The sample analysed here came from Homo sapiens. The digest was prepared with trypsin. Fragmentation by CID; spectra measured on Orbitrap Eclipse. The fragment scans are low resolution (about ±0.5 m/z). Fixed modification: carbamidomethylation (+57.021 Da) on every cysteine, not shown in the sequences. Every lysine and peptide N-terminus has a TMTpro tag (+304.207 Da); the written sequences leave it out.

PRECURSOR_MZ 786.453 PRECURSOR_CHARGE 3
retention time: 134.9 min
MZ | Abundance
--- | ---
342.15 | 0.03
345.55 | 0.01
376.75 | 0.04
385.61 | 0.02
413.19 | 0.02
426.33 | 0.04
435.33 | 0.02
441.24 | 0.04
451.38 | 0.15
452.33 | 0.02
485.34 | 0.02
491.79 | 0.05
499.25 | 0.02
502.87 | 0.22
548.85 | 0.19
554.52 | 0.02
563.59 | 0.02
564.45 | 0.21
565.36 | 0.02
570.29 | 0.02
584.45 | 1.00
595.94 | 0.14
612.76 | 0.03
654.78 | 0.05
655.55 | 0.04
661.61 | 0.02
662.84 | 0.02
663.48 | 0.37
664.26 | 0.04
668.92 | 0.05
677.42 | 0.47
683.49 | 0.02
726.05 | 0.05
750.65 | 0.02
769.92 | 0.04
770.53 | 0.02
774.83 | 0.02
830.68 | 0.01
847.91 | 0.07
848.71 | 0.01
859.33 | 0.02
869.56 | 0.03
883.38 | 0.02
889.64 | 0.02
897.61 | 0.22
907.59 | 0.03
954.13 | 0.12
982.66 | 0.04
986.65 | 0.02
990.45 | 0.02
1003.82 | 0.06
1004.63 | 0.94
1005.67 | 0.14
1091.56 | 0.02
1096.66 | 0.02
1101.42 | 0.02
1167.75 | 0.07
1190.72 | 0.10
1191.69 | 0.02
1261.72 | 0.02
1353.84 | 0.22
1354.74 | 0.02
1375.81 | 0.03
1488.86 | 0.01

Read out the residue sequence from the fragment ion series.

With a charge of 3+, the precursor at m/z 786.453 amounts to 2356.337 Da as a neutral molecule.

y ladder, read from the C-terminal end, beginning with water plus a proton (19.018):
y1 451.38: +432.36 = K(+304.21)
y2 564.45: +113.07 = L/I
y3 663.48: +99.03 = V
y5 907.59: +244.11 = tentatively D + E, or F + P, or L/I + M, or M(+15.99) + P, order unknown
y6 1004.63: +97.04 = P
y7 1190.72: +186.09 = W
y8 1261.72: +71.00 = A
y9 1375.81: +114.09 = N
y10 1488.86: +113.05 = L/I
Step from the last y ion to MH+: 868.48 = a stretch of undetermined residues

Starting from a proton (1.007), the b series reads from the N-terminus:
b(n) 683.49: +682.48 = a stretch of undetermined residues
b(n) 770.53: +87.04 = S
b(n) 869.56: +99.03 = V
b(n) 982.66: +113.10 = L/I
b(n) 1096.66: +114.00 = N
b(n) 1167.75: +71.09 = A
b(n) 1353.84: +186.09 = W

The steps fix <682.48>SVLNAWP<244.11>VLK, where a mass stands for residues that they leave open. Any L could be I.

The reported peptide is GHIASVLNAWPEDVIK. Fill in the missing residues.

682.48 Da is [TMTpro]-GHIA, whose residues add up to 682.409.
244.11 Da is ED, whose residues add up to 244.070.
Whole peptide: calculated 2356.340 Da, measured 2356.337.

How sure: 99%
Fragment matches:
b6 2+	435.33
y1	451.38
y1 isotope	452.33
b7 2+	491.79
y6 2+	502.87
b8 2+	548.85
y2	564.45
y2 isotope	565.36
a3 or b9 2+	584.45
y7 2+	595.94
y3	663.48
b10 2+	677.42
b4	683.49
b11 2+	726.05
b5	770.53
b13 2+	847.91
b6	869.56
b14 2+	897.61
y5	907.59
b15 2+	954.13
b7	982.66
y6-H2O	986.65
y6	1004.63
y6 isotope	1005.67
b8	1096.66
b9	1167.75
y7	1190.72
y7 isotope	1191.69
y8	1261.72
b10	1353.84
b10 isotope	1354.74
y9	1375.81
y10	1488.86